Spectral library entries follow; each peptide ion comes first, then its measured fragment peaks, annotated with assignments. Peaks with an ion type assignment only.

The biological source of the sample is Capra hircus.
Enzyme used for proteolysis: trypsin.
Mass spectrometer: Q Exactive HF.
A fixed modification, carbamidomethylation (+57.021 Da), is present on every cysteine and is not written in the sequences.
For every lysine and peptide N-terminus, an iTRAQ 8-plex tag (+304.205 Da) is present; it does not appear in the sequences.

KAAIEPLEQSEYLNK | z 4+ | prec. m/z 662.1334
101.071	13	immonium Q
102.055	29	immonium E
136.076	75	immonium Y
183.149	15	internal-PL-28
198.087	9	internal-QS-18
211.144	11	internal-PL
216.098	6	internal-QS
217.082	7	internal-SE
258.106	4	internal-EQ
305.208	16	cleaved tag
340.187	10	internal-IEP
369.255	11	b1^2
404.775	14	b2^2
440.294	45	b3^2
451.314	32	y1
496.837	32	b4^2
548.326	5	y2-17
561.356	100	b5^2
565.354	36	y2
609.880	34	b6^2
657.414	3	b7-18^2
666.427	23	b7^2
678.441	20	y3
730.946	24	b8^2
737.504	10	b1
794.970	7	b9^2
829.495	5	b10-18^2
829.981	4	b10-17^2
841.504	10	y4
992.665	10	b4
1121.702	15	b5
Posterior probability: 99%

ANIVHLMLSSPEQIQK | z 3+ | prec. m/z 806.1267
101.071	4	immonium Q
102.055	4	immonium E
110.071	100	immonium H
199.108	10	internal-PE-28
223.156	4	internal-HL-28
227.102	17	internal-PE
251.150	9	internal-HL
296.124	3	internal-SPE-18
305.210	12	cleaved tag
314.134	6	internal-SPE
355.161	10	internal-PEQ
376.245	6	b1
420.254	97	b5^2
451.315	26	y1
476.796	41	b6^2
490.288	23	b2
542.318	14	b7^2
562.346	4	y2-17
575.377	10	a3
579.378	10	y2
598.861	9	b8^2
603.372	36	b3
692.461	9	y3
702.441	75	b4
820.514	4	y4
839.507	18	b5
952.582	6	b6
1046.609	7	y6
1083.637	5	b7
Posterior probability: 99%

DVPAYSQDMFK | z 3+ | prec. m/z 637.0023
101.071	9	immonium Q
104.053	12	immonium M
136.076	90	immonium Y
169.097	11	internal-PA
198.088	3	internal-SQ-18
216.098	10	internal-SQ
219.080	3	internal-DM-28
223.108	3	internal-YS-28
233.092	2	internal-YS-18
244.093	8	internal-QD
247.075	1	internal-DM
251.101	2	internal-YS
299.695	2	y2^2
331.125	13	internal-SQD
420.235	100	b1
451.314	40	y1
477.751	2	y5-18^2
491.308	14	a2
494.189	2	internal-YSQD
501.297	1	b2-18
519.304	80	b2
598.382	26	y2
616.356	12	b3
659.399	14	a4
662.277	4	internal-PAYSQD
669.389	1	b4-18
687.393	54	b4
729.423	9	y3
822.462	7	a5
844.449	6	y4
850.456	10	b5
919.479	3	b6-18
937.480	2	b6
955.486	2	y5-17
1180.579	3	b8
Posterior probability: 99%